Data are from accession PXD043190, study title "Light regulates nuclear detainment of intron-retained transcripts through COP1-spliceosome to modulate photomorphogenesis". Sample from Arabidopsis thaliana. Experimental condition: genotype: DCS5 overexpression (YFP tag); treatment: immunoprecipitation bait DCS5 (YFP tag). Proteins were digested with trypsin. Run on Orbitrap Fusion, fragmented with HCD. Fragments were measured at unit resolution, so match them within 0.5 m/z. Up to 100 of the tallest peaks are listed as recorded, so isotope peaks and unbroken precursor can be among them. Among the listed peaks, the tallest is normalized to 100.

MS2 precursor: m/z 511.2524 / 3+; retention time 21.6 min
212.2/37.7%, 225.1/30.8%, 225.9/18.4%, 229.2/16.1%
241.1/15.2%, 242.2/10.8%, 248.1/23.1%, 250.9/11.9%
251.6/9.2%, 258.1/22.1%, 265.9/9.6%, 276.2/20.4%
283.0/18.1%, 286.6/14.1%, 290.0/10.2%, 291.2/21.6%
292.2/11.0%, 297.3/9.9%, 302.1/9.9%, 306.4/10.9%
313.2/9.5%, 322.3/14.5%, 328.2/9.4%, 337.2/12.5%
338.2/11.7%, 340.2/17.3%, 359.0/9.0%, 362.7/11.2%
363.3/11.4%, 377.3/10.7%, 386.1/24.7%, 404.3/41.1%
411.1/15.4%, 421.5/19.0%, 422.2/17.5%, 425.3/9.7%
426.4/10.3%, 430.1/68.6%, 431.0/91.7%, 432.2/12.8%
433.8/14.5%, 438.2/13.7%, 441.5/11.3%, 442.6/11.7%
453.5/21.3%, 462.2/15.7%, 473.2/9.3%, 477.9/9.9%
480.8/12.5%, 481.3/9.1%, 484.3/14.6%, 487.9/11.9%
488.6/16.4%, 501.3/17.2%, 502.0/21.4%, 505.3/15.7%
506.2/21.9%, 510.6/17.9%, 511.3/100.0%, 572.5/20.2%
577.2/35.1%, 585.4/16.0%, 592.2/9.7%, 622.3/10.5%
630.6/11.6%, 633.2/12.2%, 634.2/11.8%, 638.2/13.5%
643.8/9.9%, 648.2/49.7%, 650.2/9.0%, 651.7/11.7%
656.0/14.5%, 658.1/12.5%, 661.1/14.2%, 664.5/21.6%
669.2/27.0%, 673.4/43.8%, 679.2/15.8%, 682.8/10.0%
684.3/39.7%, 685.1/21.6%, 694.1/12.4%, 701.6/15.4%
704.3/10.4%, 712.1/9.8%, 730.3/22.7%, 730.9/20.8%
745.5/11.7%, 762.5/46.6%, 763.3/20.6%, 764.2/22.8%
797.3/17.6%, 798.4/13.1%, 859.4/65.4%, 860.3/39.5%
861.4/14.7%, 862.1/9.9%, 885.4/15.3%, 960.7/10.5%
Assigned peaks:
y4 506.2
y5 577.2
y6 648.2
y7 762.5
y8 859.4
y8 2+ 430.1
y9 2+ 480.8
b2 276.2
b3 404.3
b4 501.3
b6 673.4
y2 or a2 248.1
y7 isotope 763.3
y8 isotope 860.3
Likeliest peptide: M[Oxidation]KQPATPNAAEETK (confidence 0.99)
PTMs: oxidation on M1
Calculated mass: 1530.7348 Da
Mass error: +0.4 ppm
Explained intensity: 26%
Bonds covered: 9 of 13
Measured neutral mass: 1530.735 Da
Stretches of unproven order: M1-K2, E11-K14